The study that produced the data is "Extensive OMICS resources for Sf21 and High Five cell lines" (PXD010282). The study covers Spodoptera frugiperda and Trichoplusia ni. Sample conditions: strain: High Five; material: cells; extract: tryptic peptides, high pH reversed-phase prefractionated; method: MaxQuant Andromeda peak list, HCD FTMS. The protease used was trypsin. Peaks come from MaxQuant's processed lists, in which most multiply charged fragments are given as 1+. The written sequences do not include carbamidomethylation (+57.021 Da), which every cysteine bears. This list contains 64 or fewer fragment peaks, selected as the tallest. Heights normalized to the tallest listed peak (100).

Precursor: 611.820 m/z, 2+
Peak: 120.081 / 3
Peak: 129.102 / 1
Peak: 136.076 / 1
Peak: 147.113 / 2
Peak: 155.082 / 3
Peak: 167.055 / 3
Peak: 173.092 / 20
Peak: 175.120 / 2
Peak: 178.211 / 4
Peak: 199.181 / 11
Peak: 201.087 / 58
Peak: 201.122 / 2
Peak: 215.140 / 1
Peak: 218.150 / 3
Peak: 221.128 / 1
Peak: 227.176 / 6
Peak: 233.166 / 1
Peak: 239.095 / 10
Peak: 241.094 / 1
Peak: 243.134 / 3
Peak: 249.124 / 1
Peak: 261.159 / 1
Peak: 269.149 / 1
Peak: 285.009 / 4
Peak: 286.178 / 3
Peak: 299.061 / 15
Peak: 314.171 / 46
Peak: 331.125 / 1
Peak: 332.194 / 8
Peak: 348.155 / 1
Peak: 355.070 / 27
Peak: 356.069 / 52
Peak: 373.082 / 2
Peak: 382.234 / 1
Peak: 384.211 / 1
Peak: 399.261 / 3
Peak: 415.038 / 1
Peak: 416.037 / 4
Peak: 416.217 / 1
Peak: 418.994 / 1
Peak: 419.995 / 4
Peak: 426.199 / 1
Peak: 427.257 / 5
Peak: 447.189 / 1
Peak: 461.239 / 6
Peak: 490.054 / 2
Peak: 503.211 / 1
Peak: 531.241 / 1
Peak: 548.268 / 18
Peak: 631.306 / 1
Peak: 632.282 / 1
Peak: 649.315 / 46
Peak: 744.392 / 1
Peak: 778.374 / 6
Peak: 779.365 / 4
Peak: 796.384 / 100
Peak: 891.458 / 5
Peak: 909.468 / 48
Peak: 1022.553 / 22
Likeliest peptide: AELLFTSENAK
Assignment confidence: secure, 99%
Other candidates: none
PTMs: none
Molecular formula: C54H87N13O19
Share of listed intensity explained: 74%
Bond coverage: 9 of 10
Source protein: Uncharacterized protein LOC113492256 (LOC113492256, A0A7E5VB19)
Species: Trichoplusia ni
Observed mass: 1221.625 Da
Identified fragments:
immonium F: 120.08
y1-H2O: 129.10
y1: 147.11
a2: 173.09
int(LL-CO): 199.18
b2: 201.09
y2-NH3: 201.12
int(EL-CO): 215.14
y2: 218.15
int(FT-CO): 221.13
int(LL): 227.18
int(LF-CO): 233.17
int(EL): 243.13
int(FT): 249.12
int(LF): 261.16
a3: 286.18
b3: 314.17
int(SEN): 331.13
y3: 332.19
a4: 399.26
b4: 427.26
y4: 461.24
y5-NH3: 531.24
y5: 548.27
y6-H2O: 631.31
y6: 649.32
b7-H2O: 744.39
y7-H2O: 778.37
y7-NH3: 779.37
y7: 796.38
y8: 909.47
y9: 1022.55